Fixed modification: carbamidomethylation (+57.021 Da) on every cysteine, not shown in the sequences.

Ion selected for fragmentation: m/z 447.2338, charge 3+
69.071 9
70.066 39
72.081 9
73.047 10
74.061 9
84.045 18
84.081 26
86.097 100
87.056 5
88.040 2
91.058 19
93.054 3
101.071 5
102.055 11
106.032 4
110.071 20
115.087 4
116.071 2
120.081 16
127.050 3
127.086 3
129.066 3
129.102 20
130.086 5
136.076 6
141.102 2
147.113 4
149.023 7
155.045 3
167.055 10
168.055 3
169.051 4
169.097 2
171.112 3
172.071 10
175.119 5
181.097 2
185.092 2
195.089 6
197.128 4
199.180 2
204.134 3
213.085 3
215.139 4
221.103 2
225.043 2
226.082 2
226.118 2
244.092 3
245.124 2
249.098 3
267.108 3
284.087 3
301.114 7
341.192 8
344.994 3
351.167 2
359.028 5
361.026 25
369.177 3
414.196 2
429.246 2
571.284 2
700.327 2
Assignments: y1 = 147.113 | y1^2+ = 74.061 | y2 = 204.134 | y3 = 341.192 | y5 = 571.284 | y6 = 700.327 | b2 = 171.112 | b4 = 414.196 | y1-18 = 129.102 | y1-17 = 130.086 | GNE internal = 301.114 | imm. E-18 = 84.045 | imm. K-17 = 84.081 | imm. L/I = 86.097 | imm. N = 87.056 | imm. E = 102.055 | imm. H = 110.071
Best hit: IGNEIIETEHGK
Reliability: high
Molecular formula: C57H94N16O21; Matched intensity: 48%; Bond coverage: 7 of 11; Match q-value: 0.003; Measured neutral mass: 1338.680 Da

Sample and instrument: The peptides result from digestion with trypsin. Dissociation method: HCD.